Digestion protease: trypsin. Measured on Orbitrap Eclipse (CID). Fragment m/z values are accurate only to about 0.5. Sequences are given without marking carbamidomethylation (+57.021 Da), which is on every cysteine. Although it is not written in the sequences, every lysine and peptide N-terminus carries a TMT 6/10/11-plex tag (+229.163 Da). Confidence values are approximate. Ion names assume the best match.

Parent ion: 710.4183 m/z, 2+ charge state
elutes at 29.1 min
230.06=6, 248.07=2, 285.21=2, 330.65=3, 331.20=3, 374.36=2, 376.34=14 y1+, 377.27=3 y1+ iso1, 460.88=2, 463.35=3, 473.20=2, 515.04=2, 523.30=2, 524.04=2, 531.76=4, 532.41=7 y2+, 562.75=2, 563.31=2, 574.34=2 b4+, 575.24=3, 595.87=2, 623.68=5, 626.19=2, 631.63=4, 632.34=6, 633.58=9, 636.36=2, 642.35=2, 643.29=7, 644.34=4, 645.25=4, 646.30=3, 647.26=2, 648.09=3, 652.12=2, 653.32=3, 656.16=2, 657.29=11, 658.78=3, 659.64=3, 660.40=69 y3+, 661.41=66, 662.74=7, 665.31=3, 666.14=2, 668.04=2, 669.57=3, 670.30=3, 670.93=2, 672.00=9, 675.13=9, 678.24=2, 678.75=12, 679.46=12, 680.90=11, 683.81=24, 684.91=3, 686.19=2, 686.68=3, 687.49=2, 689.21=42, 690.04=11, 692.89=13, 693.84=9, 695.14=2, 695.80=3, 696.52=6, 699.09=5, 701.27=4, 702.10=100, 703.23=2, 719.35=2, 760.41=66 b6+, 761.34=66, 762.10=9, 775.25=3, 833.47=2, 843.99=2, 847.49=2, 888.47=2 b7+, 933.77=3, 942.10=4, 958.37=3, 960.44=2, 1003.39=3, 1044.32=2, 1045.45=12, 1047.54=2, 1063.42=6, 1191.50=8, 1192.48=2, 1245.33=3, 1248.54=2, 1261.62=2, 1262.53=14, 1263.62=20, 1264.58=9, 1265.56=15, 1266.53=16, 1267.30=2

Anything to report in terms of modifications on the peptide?
Nope.

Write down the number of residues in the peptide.
9 amino acid residues.

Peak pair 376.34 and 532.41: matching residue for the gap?
The two peaks differ by 156.07; this matches arginine (R), residue mass 156.10.

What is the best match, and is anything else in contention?
GSSLADQRK - confident, 98%

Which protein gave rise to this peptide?
Target of Myb1 membrane trafficking protein (Tom1, O88746), residues 374 to 382.